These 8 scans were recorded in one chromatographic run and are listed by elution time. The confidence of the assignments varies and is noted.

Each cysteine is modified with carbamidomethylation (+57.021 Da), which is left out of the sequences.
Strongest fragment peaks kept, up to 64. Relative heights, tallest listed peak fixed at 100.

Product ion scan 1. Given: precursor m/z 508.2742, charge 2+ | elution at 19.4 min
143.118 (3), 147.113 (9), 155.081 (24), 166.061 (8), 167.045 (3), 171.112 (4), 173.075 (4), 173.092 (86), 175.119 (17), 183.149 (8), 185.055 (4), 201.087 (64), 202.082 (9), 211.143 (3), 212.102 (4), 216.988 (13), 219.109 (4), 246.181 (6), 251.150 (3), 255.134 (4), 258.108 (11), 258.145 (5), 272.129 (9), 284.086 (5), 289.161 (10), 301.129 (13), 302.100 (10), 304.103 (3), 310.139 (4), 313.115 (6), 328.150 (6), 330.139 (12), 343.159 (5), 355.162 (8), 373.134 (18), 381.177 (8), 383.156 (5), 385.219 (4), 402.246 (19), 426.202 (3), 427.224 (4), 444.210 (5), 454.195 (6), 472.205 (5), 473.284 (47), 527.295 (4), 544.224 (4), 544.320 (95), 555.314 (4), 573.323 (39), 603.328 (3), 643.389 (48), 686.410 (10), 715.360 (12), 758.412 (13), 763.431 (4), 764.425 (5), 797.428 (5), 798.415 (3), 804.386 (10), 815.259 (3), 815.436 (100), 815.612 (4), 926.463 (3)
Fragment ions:
147.113 → y1 +K
246.181 → y2 +V
573.323 → y5 +PTE
686.410 → y6 +I
202.082 → b2 +SN
330.139 → b3 +Q
555.314 → y5-18
185.055 → b2-17
313.115 → b3-17
426.202 → b4-17
Peptide matches:
1. SNQIPTEVK (90%)
Chemical formula: C43H74N12O16 | Mass error: -0.7 ppm | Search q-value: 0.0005

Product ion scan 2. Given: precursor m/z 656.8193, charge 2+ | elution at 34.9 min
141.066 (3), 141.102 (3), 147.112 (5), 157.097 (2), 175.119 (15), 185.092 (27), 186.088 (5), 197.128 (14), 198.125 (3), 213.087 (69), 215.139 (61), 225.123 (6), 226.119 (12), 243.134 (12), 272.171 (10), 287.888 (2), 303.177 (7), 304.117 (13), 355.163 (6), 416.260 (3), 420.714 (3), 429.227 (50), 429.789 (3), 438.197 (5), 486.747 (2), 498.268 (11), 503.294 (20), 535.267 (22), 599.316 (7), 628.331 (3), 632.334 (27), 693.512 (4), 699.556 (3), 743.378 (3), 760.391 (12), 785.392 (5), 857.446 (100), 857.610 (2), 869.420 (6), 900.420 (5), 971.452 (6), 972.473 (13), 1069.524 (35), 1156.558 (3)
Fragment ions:
175.119 → y1 +R
272.171 → y2 +P
498.268 → y4 +PE
599.316 → y5 +T
785.392 → y6 +W
900.420 → y7 +D
971.452 → y8 +A
157.097 → b2 +GV
Peptide matches:
1. GVGQADWTPEPR (90%)
Chemical formula: C57H85N17O19 | Mass error: +2.5 ppm | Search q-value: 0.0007
Further peaks fit a co-eluting peptide: ELPDPQESIQR (2+), giving b2 243.134, y2 303.177, y3 416.260, y4 503.294, y5 632.334, y6 760.391, y7 857.446, y8 972.473, y9 1069.524

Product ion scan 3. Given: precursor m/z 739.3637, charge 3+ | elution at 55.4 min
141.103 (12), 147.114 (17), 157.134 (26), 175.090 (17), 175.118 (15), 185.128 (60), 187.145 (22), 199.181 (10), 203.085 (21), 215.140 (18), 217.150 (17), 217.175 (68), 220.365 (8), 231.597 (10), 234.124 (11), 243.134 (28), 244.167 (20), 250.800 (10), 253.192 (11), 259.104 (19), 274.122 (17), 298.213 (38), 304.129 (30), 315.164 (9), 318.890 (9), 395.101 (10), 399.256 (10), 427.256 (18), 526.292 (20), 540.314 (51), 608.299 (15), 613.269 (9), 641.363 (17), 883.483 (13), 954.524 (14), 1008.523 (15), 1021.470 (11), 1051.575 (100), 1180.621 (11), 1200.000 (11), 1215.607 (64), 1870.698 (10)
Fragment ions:
175.118 → y1 +R
1215.607 → y11
608.299 → y11(2+)
203.085 → b2 +MA
274.122 → b3 +A
1021.470 → b20(2+)
175.090 → a2
Peptide matches:
1. MAAQELSNGVPDSGHLYASIR (60%)

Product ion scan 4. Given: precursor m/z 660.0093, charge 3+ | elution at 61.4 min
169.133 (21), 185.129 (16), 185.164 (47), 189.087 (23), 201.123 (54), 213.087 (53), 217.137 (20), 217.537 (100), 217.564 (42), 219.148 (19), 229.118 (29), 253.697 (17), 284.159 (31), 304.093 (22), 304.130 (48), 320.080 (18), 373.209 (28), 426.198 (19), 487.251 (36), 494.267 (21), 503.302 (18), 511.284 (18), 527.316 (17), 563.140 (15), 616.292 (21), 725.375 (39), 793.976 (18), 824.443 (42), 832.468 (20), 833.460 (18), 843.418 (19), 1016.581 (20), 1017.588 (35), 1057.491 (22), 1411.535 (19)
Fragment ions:
487.251 → y5
616.292 → y6 +E
843.418 → y8 +NI
725.375 → b7
824.443 → b8 +V
201.123 → y2-17
426.198 → internal PDVN
Peptide matches:
1. GPKVDIDVPDVNIEGPDAK (90%)
Chemical formula: C86H140N22O31 | Mass error: +0.3 ppm | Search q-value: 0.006

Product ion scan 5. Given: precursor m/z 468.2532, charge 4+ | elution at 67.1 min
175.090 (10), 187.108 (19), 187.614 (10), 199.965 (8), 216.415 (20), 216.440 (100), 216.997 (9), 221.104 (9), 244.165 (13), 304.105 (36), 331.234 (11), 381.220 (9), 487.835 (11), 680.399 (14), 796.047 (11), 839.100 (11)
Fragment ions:
244.165 → y2 +PK
381.220 → y3 +H
680.399 → y6 +SVI
Peptide matches:
1. DGKLPFSAMGVSSVIHPK (60%)

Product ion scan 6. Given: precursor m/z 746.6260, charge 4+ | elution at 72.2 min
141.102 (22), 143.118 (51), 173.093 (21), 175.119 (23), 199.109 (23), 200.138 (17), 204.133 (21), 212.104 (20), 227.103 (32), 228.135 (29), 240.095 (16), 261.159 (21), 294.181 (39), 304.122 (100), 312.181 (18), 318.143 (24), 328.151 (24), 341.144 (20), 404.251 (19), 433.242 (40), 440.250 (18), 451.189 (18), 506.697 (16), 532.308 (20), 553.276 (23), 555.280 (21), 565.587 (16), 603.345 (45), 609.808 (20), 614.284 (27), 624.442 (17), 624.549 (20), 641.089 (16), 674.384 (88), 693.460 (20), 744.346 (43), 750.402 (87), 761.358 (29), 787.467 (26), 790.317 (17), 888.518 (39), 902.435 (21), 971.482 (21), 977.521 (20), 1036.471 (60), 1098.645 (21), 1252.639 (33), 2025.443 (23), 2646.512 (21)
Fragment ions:
175.119 → y1 +R
312.181 → y2 +H
750.402 → y6
977.521 → y8 +NL
1252.639 → y11 +GFA
614.284 → b5
761.358 → b6 +F
240.095 → b2-17
744.346 → b6-17
318.143 → internal PGY
328.151 → internal PET
341.144 → internal NPE
Peptide matches:
1. QQQTQFINPETPGYVGFANLPNQVHR (90%)
Chemical formula: C133H199N39O40 | Mass error: +0.4 ppm | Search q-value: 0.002

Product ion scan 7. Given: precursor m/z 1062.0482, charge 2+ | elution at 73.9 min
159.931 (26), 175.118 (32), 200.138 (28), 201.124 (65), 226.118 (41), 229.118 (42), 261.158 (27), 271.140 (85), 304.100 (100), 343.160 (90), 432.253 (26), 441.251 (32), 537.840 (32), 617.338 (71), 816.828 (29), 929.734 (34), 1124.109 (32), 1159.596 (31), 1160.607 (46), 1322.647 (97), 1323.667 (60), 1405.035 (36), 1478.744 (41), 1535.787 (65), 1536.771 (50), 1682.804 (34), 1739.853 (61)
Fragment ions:
175.118 → y1 +R
432.253 → y4 +GLS
617.338 → y7 +GGA
1159.596 → y12
1322.647 → y13 +Y
1478.744 → y15 +GV
1535.787 → y16 +G
1739.853 → y18 +GF
271.140 → b3 +AAQ
441.251 → b5 +LG
201.124 → internal LS
Peptide matches:
1. AAQLGFGGVYVQTDVGGAGLSR (90%)
Chemical formula: C93H147N27O30 | Mass error: +0.5 ppm | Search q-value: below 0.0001

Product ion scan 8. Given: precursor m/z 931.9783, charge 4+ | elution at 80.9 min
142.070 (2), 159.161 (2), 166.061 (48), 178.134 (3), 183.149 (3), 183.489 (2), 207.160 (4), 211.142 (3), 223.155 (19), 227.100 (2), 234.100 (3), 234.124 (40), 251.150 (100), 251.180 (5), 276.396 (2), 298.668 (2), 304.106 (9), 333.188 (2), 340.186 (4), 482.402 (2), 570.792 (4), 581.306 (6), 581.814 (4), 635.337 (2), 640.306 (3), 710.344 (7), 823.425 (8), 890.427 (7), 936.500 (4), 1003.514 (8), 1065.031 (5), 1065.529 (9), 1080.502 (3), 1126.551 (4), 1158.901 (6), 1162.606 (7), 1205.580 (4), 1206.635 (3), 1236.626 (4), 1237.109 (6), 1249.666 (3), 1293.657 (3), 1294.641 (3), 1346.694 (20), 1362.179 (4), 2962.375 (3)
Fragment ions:
333.188 → y3 +SAR
581.306 → y5 +FT
710.344 → y6 +E
823.425 → y7 +L
936.500 → y8 +L
1162.606 → y10 +PE
581.814 → y10(2+)
1249.666 → y11 +S
1346.694 → y12 +P
1236.626 → y23(2+)
1126.551 → y31(3+)
1158.901 → y32(3+) +P
251.150 → b2 +IH
890.427 → b8
1003.514 → b9 +I
570.792 → b10(2+) +H
223.155 → a2
183.149 → internal PL-28
211.142 → internal PL
227.100 → internal PE
340.186 → internal PLE
Peptide matches:
1. IHPLENGEIHISLINGRPSADDPSPELLEFTSAR (90%)
Chemical formula: C163H258N46O54 | Mass error: -0.4 ppm | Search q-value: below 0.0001

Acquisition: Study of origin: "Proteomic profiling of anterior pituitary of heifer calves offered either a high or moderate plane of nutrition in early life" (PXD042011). The specimen is from Bos taurus. The study asks how an enhanced plane of nutrition in early life affects the anterior pituitary proteome of heifer calves. Calves were fed a high or moderate plane of nutrition from 3 to 21 weeks of age. Anterior pituitary tissue was then harvested for label-free proteomics. Frozen pituitary tissue was bead-homogenised and the protein extracted, then digested with the PreOmics iST kit. Label-free LC-MS/MS used an M-Class UPLC coupled to a Q Exactive HF-X in random order. Proteins were quantified with MaxQuant. Recorded for this sample: material: anterior pituitary; time: 21 weeks of age. Peptides were produced with trypsin as the protease. Fragmentation was done with HCD.